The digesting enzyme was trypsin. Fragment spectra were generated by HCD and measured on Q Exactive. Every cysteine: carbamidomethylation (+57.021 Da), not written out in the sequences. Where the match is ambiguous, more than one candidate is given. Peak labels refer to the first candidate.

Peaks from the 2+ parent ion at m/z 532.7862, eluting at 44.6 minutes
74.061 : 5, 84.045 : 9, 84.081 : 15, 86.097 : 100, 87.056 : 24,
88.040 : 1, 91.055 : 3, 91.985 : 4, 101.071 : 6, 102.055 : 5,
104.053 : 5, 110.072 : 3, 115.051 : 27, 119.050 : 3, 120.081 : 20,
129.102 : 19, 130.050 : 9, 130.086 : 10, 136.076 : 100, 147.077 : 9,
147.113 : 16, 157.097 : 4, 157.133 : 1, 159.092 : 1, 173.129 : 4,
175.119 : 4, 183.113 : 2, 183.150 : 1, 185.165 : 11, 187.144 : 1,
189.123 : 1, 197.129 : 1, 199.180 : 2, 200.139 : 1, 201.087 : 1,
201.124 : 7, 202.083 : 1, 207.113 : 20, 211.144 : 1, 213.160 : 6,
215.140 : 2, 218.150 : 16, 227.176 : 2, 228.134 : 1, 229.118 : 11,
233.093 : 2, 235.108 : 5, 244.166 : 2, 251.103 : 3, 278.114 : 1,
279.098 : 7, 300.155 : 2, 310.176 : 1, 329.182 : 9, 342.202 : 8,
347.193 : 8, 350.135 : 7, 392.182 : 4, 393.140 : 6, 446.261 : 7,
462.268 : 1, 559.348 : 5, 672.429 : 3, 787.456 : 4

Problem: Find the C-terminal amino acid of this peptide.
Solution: Lysine, K.

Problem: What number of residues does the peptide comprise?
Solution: Number of residues: 9.

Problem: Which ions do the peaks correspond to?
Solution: imm(E-H2O) at 84.045 | imm(K-NH3) at 84.081 | imm(L/I) at 86.097 | a1 at 87.056 | imm(D) at 88.040 | imm(E) at 102.055 | b1 at 115.051 | y1-H2O at 129.102 | y1-NH3 at 130.086 | imm(Y) at 136.076 | y1 at 147.113 | internal LV-CO at 185.165 | internal LL-CO at 199.180 | y2-H2O at 200.139 | internal EA at 201.087 | y2-NH3 at 201.124 | internal LV at 213.160 | y2 at 218.150 | internal LL at 227.176 | internal DL at 229.118 | internal YD-CO at 251.103 | b2 at 278.114 | internal YD at 279.098 | internal VEA at 300.155 | y3-H2O at 329.182 | internal DLL at 342.202 | y3 at 347.193 | internal YDL at 392.182 | b3 at 393.140 | y4 at 446.261 | y5 at 559.348 | y6 at 672.429 | y7 at 787.456

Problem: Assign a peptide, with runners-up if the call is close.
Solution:
* (+43.01)-AYDLLVEAK (90%)

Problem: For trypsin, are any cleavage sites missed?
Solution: No.

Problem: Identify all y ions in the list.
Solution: y1, y2, y3, y4, y5, y6 and y7.